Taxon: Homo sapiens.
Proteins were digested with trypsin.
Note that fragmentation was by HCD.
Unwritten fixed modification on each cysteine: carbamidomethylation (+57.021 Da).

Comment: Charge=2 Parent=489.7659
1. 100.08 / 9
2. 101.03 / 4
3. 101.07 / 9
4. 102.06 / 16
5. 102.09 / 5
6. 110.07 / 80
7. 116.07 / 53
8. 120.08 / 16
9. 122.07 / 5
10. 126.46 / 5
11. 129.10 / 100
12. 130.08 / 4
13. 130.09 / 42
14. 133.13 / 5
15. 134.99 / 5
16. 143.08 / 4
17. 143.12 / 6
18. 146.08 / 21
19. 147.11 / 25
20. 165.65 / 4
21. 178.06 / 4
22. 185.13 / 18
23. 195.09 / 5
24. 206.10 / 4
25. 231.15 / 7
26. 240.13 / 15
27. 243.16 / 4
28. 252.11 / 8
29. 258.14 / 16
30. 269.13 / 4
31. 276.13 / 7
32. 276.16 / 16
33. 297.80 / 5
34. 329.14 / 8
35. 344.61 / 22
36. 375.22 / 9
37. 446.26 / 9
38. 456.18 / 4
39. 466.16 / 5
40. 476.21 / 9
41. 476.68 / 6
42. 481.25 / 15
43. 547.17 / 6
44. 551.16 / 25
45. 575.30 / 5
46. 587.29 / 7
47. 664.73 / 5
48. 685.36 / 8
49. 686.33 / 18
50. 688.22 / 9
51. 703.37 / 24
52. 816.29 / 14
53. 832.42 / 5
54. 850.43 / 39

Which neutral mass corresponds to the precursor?
By the relation M = (m/z − 1.00728) × 2, M is 977.517 Da.

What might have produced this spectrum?
- KFQEAVEK (prob. 99%)

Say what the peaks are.
129.10 y1-H2O; 130.09 y1-NH3; 850.43 y7; 147.11 y1; 686.33 y6-NH3; 102.06 imm. E; 258.14 y2-H2O; 276.16 y2; 120.08 imm. F; 481.25 p-NH3++; 101.07 imm. Q; 375.22 y3; 446.26 y4; 476.21 int(FQEA); 329.14 int(QEA); 685.36 b6-H2O; 587.29 b5-NH3; 575.30 y5; 832.42 b7

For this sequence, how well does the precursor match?
A theoretical m/z of 489.7664 puts the error at -1.0 ppm.

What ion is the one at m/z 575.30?
m/z 575.30 = y5; the last 5 residues (EAVEK), charge 1+.

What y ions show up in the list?
y1, y2, y3, y4, y5 and y7.